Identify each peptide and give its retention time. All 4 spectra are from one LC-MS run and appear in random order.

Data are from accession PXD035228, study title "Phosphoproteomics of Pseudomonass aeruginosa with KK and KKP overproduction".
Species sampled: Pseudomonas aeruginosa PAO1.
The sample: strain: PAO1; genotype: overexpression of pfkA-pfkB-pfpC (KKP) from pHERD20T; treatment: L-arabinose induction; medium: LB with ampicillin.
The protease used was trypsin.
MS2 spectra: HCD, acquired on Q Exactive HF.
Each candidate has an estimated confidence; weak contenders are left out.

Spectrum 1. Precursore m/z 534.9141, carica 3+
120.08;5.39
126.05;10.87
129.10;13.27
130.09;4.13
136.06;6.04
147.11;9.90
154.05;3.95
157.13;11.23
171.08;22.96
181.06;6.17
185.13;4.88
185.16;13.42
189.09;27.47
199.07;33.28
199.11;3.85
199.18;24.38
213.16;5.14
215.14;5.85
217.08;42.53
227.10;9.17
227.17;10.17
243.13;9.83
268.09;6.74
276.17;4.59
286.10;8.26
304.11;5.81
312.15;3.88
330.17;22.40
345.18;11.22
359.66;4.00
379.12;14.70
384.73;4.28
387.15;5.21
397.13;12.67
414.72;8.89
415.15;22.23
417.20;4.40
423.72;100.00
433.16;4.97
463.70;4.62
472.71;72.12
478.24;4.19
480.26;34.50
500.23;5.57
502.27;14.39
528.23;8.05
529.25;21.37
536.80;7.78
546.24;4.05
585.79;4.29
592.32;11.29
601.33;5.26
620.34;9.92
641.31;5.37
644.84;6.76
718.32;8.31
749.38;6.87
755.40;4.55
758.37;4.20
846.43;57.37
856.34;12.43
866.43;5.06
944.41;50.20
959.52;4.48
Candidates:
* ESSEIIPEFKS(ph)EK	99%
What each peak is: F immonium 120.08 | y1-H2O 129.10 | y1-NH3 130.09 | y1 147.11 | a2 189.09 | b2-H2O 199.07 | PE-CO internal 199.11 | II-CO internal 199.18 | EI-CO internal 215.14 | b2 217.08 | PE internal 227.10 | II internal 227.17 | EI internal 243.13 | FK internal 276.17 | b3-H2O 286.10 | b3 304.11 | SEI-H2O internal 312.15 | SEI internal 330.17 | y3-H3PO4 345.18 | y5^2 359.66 | b4-H2O 415.15 | SSEI internal 417.20 | y7-H3PO4^2 423.72 | b4 433.16 | y7-H2O^2 463.70 | y7^2 472.71 | y8-H3PO4^2 480.26 | PEFK internal 502.27 | b5-H2O 528.23 | y8^2 529.25 | y9-H3PO4^2 536.80 | b5 546.24 | y9^2 585.79 | y10-H3PO4^2 601.33 | y5-H3PO4 620.34 | b6-H2O 641.31 | y11-H3PO4^2 644.84 | y5 718.32 | y6-H3PO4 749.38 | y7-H3PO4 846.43 | y7 944.41 | y8-H3PO4 959.52
Recorded at 57.4 min

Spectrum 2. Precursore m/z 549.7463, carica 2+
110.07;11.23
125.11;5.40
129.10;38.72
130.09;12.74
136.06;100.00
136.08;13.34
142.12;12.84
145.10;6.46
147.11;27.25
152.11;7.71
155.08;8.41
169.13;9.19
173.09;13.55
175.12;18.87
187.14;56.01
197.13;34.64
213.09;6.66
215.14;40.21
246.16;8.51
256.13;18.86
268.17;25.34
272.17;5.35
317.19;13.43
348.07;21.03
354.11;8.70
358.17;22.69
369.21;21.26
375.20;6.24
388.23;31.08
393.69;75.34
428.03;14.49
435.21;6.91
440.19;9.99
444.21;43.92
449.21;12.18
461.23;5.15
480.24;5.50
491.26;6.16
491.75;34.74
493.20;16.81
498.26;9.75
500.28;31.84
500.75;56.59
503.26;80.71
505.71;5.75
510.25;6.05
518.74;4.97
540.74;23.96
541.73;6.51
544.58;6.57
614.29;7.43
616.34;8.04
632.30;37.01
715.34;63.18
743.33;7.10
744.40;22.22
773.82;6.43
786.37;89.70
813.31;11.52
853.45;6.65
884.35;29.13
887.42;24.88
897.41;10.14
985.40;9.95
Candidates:
* LTAT(ph)EDAAAR	99%
What each peak is: TA-CO internal 145.10 | TA-H2O internal 155.08 | TA internal 173.09 | y1 175.12 | a2 187.14 | b2-H2O 197.13 | b2 215.14 | y2 246.16 | b3-H2O 268.17 | y3 317.19 | TAT(ph) internal 354.11 | y7-H3PO4^2 358.17 | b4-H3PO4 369.21 | y4 388.23 | y8-H3PO4^2 393.69 | y9-H3PO4^2 444.21 | y9^2 493.20 | b5-H3PO4 498.26 | p-H3PO4^2 500.75 | y5 503.26 | p-H2O^2 540.74 | y6-H2O 614.29 | y6 632.30 | y7-H3PO4 715.34 | y8-H3PO4 786.37 | y7 813.31 | y8 884.35 | y9-H3PO4 887.42 | y9 985.40
Recorded at 16.9 min

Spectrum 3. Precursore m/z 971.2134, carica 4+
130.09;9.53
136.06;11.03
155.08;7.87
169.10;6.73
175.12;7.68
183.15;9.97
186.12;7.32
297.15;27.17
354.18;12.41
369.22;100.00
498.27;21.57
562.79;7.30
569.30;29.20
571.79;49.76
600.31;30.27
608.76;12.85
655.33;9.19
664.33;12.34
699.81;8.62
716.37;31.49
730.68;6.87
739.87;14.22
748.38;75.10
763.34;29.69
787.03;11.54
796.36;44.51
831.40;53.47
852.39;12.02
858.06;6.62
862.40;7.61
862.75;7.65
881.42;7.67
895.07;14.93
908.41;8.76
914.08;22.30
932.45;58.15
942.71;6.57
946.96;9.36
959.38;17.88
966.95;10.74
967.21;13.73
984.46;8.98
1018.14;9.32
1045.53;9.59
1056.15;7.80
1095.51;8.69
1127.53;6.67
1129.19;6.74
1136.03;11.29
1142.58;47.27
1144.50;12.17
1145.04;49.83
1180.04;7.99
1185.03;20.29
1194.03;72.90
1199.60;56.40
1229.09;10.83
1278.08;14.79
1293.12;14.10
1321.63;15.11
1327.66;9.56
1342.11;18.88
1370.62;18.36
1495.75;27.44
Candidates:
* EREYHEDEKT(ph)VLLDHQGQVPAQGPLTDFAEPPR	99%
What each peak is: GP internal 155.08 | PA internal 169.10 | y1 175.12 | PAQ internal 297.15 | PAQG internal 354.18 | y3 369.22 | y4 498.27 | y10-H2O^2 562.79 | y5 569.30 | y10^2 571.79 | y11^2 600.31 | b9^2 608.76 | y12-H2O^2 655.33 | y12^2 664.33 | b11-H3PO4^2 699.81 | y6 716.37 | y14-NH3^2 739.87 | y14^2 748.38 | b18^3 763.34 | b19^3 796.36 | y7 831.40 | b21^3 852.39 | b22^3 895.07 | b23^3 914.08 | y8 932.45 | b7 959.38 | p-NH3^4 966.95 | p-NH3^4 isotope 967.21 | y9 1045.53 | b27^3 1056.15 | b18-H3PO4^2 1095.51 | y10 1142.58 | b18^2 1144.50 | b19-H3PO4^2 1145.04 | b19-H2O^2 1185.03 | b19^2 1194.03 | y11 1199.60 | b21-H3PO4^2 1229.09 | b21^2 1278.08 | b22-H3PO4^2 1293.12 | b23-H3PO4^2 1321.63 | y12 1327.66 | b22^2 1342.11 | b23^2 1370.62 | y14 1495.75
Recorded at 73.2 min

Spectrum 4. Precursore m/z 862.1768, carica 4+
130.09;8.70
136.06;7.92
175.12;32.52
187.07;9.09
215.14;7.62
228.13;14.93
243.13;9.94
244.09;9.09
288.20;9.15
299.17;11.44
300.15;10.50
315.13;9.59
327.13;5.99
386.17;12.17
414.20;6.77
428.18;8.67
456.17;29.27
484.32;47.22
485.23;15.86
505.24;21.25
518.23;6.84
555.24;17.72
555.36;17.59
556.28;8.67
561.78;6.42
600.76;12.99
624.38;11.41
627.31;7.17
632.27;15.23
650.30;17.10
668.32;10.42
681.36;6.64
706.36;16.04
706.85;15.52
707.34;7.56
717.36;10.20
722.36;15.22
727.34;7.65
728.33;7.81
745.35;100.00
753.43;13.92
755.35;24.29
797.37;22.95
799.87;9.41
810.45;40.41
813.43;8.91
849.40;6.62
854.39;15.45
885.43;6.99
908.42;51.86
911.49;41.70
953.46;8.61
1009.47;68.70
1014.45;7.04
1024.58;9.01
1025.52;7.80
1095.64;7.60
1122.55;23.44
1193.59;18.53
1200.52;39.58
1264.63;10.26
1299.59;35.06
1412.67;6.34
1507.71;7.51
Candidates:
* VQAGEM(ox)IPGDGEVIEGVAAVNEAAITGES(ph)APVIR	90%
What each peak is: y1 175.12 | GE internal 187.07 | IT internal 215.14 | b2 228.13 | IE internal 243.13 | NE internal 244.09 | y2 288.20 | b3 299.17 | IEG internal 300.15 | NEA internal 315.13 | PGDG internal 327.13 | QAGE internal 386.17 | AVNE internal 414.20 | PGDGE internal 456.17 | y4 484.32 | b5 485.23 | y9^2 505.24 | PGDGEV internal 555.24 | y5 555.36 | y10^2 561.78 | y6-H3PO4 624.38 | b6 632.27 | b7-CH4SO 681.36 | a7 717.36 | y6 722.36 | b7-H2O 727.34 | b7-NH3 728.33 | b7 745.35 | y7-H3PO4 753.43 | y8-H3PO4 810.45 | y8 908.42 | y9-H3PO4 911.49 | y9 1009.47 | b10 1014.45 | y10-H3PO4 1024.58 | y10 1122.55 | y11 1193.59 | b12 1200.52 | y12 1264.63 | b13 1299.59 | b14 1412.67 | y14 1507.71
Recorded at 86.6 min